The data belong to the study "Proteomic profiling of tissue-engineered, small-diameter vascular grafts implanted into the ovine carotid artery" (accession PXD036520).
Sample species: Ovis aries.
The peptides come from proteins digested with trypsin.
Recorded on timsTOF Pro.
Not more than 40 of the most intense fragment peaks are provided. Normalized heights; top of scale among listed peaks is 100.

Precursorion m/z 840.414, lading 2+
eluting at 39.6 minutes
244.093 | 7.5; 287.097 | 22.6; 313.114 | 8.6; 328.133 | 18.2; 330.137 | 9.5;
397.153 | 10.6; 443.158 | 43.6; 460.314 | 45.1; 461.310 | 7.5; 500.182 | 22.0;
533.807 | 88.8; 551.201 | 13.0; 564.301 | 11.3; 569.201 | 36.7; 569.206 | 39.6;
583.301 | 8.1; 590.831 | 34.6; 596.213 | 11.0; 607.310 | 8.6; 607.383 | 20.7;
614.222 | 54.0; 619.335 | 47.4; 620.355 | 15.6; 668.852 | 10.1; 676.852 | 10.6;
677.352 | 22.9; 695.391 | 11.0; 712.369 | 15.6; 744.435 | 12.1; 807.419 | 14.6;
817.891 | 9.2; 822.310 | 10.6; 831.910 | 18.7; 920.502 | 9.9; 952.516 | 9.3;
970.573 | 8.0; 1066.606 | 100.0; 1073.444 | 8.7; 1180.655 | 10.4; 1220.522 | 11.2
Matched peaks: 1066.606: y9 | 533.807: y9++ | 614.222: b6 | 619.335: y11++ | 460.314: y4 | 443.158: b4 | 590.831: y10++ | 287.097: int. DGN | 500.182: b5 | 607.383: y5 | 831.910: prec-NH3++ | 328.133: b3 | 712.369: y13++ | 744.435: y6 | 1220.522: b11 | 596.213: b6-H2O | 695.391: int. PHFSII | 676.852: y12++ | 822.310: b8-NH3 | 1180.655: y10 | 952.516: y8-NH3 | 1073.444: b10 | 244.093: int. ADG
Candidates, best first:
  C[Pyro-carbamidomethyl]LADGNPQPHFSIIK (leaning, 75%)